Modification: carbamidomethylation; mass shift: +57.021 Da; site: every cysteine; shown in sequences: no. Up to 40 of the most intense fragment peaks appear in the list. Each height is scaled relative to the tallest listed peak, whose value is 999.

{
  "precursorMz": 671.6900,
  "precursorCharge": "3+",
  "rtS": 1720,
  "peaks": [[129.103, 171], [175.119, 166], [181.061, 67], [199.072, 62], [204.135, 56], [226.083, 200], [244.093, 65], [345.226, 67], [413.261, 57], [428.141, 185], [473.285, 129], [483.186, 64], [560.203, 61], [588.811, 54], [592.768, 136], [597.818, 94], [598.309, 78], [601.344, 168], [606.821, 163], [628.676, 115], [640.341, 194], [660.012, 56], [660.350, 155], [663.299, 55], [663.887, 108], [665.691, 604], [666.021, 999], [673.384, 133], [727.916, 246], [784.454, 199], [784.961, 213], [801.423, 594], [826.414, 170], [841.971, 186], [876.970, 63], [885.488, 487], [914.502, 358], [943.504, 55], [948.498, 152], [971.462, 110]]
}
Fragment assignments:
175.119: y1
226.083: b2-H2O
244.093: b2
345.226: y3
413.261: internal RQK
428.141: b4-H2O
473.285: y4
597.818: b10-H2O++
598.309: b10-NH3++
601.344: y5
606.821: b10++
628.676: y16+++
663.887: y11++
665.691: p-H2O+++
666.021: p-H2O+++ isotope
727.916: y12++
784.454: y13++
784.961: y13++ isotope
801.423: y7
826.414: b14-NH3++
841.971: y14++
876.970: y15-NH3++
885.488: y15++
914.502: y8
971.462: b8
Sequences that fit:
* ENSDLQRQKLEAQQGLR | 0.99
Molecular formula: C82H141N29O30
Monoisotopic mass: 2012.0399 Da
Intensity explained: 80%
Cleavages seen: 13 of 16
From protein: Plasmalemma vesicle-associated protein (PLVAP, Q9BX97)
Order not shown by the fragments: R7-Q8, E11-A12, G15-L16

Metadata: The biological source of the sample is Homo sapiens. Digest: trypsin. The fragmentation method was HCD.